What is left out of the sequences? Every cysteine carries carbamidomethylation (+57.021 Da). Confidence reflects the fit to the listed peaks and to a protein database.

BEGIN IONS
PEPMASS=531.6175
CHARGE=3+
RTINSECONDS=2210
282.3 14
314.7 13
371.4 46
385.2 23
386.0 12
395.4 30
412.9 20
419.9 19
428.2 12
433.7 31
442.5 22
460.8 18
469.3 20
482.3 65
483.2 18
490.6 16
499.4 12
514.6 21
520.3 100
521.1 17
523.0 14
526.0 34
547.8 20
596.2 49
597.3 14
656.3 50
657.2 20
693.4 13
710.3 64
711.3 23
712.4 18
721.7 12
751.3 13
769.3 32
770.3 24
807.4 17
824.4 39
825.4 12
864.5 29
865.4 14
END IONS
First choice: LEHLYLNNNSIEK[+6.0201]
Posterior probability: 0.99
Modified residues: a heavy SILAC label on K13 | Precursor mass error: +0.3 ppm | Backbone bonds with an ion: 6 of 12 | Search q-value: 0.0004 | Protein: Prolargin (Prelp, Q9JK53) | Species: Mus musculus | Measured neutral mass: 1591.831 Da
Labelled peaks: 482.3: y4 | 710.3: y6 | 656.3: b5 or b11²⁺ | 596.2: y5 | 824.4: y7 | 769.3: b6 | 385.2: b6²⁺ | 711.3: y6 M+1 | 442.5: b7²⁺ | 412.9: y7²⁺ | 469.3: y8²⁺ | 483.2: y4 M+1 | 282.3: y2 | 597.3: y5 M+1 | 499.4: b8²⁺ | 825.4: y7 M+1

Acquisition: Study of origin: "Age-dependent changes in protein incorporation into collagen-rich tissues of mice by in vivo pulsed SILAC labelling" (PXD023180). The specimen is from Mus musculus. Sample details: treatment: pulsed SILAC heavy lysine diet. Peptides were generated by digestion with trypsin. Ions fragmented via CID. MS2 resolution: low (0.5 m/z tolerance).